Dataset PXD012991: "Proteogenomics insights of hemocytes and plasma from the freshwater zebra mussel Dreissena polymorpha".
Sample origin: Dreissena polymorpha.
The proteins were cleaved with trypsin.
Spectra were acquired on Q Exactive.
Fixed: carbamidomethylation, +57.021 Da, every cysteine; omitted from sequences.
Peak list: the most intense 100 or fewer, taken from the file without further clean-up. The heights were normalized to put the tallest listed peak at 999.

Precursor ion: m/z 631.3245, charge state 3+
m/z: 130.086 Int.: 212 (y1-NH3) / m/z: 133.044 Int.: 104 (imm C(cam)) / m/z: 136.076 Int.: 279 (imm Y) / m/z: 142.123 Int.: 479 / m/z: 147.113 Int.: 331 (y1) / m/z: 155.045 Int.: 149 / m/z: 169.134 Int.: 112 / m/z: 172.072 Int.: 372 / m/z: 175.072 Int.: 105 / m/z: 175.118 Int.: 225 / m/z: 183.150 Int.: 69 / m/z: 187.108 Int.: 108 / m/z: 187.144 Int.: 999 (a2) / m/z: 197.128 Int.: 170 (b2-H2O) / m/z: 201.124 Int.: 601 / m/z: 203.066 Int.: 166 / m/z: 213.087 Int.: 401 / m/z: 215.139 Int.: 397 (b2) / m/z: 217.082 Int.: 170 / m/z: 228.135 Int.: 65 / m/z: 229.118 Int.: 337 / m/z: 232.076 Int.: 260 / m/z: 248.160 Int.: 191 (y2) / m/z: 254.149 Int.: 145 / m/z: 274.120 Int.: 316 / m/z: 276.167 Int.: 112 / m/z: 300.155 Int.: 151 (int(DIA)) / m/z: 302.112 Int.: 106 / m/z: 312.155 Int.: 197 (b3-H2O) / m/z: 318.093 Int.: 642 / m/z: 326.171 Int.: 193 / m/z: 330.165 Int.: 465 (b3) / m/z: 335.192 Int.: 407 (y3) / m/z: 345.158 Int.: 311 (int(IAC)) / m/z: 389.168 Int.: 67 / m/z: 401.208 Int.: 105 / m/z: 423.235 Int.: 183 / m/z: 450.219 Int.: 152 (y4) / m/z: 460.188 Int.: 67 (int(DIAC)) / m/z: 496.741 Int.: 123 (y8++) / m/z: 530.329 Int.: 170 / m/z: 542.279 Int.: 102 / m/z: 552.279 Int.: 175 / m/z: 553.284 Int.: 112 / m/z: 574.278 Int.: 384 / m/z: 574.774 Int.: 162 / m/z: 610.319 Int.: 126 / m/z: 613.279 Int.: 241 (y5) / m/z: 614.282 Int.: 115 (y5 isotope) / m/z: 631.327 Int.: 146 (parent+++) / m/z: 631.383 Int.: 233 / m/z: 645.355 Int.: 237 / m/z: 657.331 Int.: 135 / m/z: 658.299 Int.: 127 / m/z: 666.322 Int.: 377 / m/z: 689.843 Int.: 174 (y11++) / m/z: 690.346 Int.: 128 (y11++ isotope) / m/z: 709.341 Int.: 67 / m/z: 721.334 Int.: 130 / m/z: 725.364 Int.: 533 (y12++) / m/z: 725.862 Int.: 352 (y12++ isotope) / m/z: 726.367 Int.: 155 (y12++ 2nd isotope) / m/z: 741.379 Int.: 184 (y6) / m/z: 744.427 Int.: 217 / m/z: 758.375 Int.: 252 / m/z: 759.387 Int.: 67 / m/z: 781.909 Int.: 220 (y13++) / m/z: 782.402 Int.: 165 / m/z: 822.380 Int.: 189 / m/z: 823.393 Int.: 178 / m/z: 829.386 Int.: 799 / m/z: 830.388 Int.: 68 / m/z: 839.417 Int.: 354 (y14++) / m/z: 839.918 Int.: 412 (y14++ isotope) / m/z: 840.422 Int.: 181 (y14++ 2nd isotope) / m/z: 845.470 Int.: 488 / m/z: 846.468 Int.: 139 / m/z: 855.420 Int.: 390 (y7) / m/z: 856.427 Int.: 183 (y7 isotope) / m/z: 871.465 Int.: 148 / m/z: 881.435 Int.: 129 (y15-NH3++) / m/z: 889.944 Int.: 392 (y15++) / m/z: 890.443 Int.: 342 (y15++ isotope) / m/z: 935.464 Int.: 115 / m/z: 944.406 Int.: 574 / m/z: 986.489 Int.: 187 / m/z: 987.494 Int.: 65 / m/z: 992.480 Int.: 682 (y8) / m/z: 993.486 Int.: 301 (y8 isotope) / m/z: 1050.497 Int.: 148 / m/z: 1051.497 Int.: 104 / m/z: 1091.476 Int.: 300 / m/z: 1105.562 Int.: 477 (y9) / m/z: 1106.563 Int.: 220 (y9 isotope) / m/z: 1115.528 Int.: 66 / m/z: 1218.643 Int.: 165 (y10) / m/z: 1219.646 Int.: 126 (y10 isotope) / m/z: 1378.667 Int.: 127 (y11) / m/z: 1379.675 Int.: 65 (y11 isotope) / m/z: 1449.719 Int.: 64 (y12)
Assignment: ITDIACLLHNKYDSTK (near certain, 99%)
Modified residues: only the fixed ones
Theoretical neutral mass: 1890.9509 Da
Mass error: +0.4 ppm
Explained intensity: 48%
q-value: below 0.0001
Species: Dreissena polymorpha
Order not fixed by the main ion series: none
Probably mixed in: GNFDYNEFTR [z=2] - b2 172.072, y1 175.118, y2 276.167, y3 423.235, y4 552.279, y5 666.322, y6 829.386, y7 944.406, y8 1091.476